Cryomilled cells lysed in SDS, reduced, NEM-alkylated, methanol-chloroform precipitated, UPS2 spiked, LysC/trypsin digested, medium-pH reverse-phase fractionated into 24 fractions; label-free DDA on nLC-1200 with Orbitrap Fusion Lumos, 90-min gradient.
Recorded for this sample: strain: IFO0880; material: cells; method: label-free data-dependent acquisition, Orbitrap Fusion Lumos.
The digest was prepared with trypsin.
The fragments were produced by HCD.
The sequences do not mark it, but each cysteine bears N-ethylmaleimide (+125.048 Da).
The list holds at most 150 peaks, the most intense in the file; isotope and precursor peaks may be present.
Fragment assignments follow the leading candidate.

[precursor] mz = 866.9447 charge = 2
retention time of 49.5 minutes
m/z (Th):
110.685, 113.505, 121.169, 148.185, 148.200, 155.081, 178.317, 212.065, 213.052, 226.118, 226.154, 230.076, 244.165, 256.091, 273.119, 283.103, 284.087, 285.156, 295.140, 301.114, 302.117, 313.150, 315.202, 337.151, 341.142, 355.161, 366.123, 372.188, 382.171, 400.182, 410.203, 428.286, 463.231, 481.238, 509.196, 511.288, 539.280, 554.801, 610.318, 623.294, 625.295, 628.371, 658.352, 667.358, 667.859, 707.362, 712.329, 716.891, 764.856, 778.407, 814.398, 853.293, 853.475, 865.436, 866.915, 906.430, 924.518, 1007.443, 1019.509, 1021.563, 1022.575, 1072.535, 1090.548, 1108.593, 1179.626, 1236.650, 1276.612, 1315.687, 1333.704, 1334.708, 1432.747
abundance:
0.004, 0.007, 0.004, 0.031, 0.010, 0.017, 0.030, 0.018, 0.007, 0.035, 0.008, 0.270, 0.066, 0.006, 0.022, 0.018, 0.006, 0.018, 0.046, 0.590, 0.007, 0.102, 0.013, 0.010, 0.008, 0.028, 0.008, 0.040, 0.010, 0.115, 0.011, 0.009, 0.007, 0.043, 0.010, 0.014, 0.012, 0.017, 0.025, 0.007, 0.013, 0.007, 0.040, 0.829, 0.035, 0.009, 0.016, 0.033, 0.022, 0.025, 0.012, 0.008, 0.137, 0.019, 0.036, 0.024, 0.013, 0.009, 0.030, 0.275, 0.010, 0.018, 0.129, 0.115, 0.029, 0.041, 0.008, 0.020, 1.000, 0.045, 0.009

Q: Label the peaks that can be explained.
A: 244.165 y2+ +PK, 315.202 y3+ +A, 428.286 y4+ +L, 628.371 y6+ +AE, 853.475 y9+ +PGA, 924.518 y10+ +A, 1021.563 y11+ +P, 511.288 y11++, 1108.593 y12+ +S, 554.801 y12++, 1179.626 y13+ +A, 1236.650 y14+ +G, 1333.704 y15+ +P, 667.358 y15++, 716.891 y16++ +V, 230.076 b2+ +DN, 301.114 b3+ +A, 400.182 b4+ +V, 625.295 b7+ +PGA, 712.329 b8+ +S, 226.154 y2-H2O+, 610.318 y14-NH3++, 1315.687 y15-H2O+, 658.352 y15-H2O++, 212.065 b2-H2O+, 213.052 b2-NH3+, 283.103 b3-H2O+, 284.087 b3-NH3+, 382.171 b4-H2O+, 273.119 a3+, 372.188 a4+, 155.081 int. PG, 226.118 int. PGA, 285.156 int. NAV, 313.150 int. PGAS, 410.203 int. PGASP, 481.238 int. PGASPA, 539.280 int. PGAAEL, 302.117 b3+ M+1, 667.859 y15++ M+1, 1022.575 y11+ M+1, 1334.708 y15+ M+1

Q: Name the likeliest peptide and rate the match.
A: DNAVPGASPAPGAAELAPK
Estimated probability: 99%

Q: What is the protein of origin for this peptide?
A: AFG3 family protein (Rt10032_c19g6206, A0A511KP92, Rhodotorula toruloides), residues 76 to 94 (shared; other genes: 2).

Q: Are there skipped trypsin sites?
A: None present.

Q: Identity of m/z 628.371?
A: The identity of the m/z 628.371 peak is y6+: the last 6 residues (AELAPK), charge 1+.

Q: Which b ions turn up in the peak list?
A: b2, b3, b4, b7 and b8.